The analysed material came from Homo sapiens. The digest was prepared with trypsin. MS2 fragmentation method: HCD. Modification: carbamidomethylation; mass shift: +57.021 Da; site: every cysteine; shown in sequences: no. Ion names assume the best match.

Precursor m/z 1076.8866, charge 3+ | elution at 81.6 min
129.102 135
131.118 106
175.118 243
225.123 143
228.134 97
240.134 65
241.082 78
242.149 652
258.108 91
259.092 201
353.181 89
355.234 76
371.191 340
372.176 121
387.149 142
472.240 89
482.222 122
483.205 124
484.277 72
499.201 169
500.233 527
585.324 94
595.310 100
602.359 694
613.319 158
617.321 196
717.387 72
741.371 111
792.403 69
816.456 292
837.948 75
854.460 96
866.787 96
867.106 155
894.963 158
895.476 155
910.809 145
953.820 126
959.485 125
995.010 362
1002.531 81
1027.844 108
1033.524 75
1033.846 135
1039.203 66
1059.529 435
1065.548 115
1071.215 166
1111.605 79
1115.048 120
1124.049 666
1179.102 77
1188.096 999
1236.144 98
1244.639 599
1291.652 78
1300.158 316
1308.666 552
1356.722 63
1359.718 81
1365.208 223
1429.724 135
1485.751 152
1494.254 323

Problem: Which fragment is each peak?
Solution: y1 (175.118) | y6 (602.359) | y7 (717.387) | y8 (816.456) | y16++ (837.948) | y17++ (894.963) | y18++ (959.485) | y19++ (995.010) | y20++ (1059.529) | y21++ (1124.049) | y22++ (1188.096) | y23++ (1244.639) | y24++ (1308.666) | y25++ (1365.208) | y26++ (1429.724) | y27++ (1494.254) | b2 (242.149) | b3 (371.191) | b4 (500.233) | b5 (613.319) | b6 (741.371) | b7 (854.460) | b9 (1111.605) | y21-H2O++ (1115.048) | y22-H2O++ (1179.102) | y24-NH3++ (1300.158) | y27-NH3++ (1485.751) | b2-NH3 (225.123) | b3-H2O (353.181) | b4-H2O (482.222) | b4-NH3 (483.205) | b5-H2O (595.310) | a4 (472.240) | a5 (585.324) | prec-NH3+++ (1071.215) | internal NL (228.134) | internal EE-H2O (241.082) | internal QE (258.108) | internal EE (259.092) | internal IQL (355.234) | internal EEI (372.176) | internal QEE (387.149) | internal EIQL (484.277)

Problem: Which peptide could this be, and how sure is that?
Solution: LQEEIQLKEEAENNLAAFRADVDAATLAR
Chance of being right: 99%

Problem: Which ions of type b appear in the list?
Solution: b2, b3, b4, b5, b6, b7 and b9.

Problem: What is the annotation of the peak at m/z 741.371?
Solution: You are looking at b6 at m/z 741.371, which corresponds to the first 6 residues (LQEEIQ), charge 1+.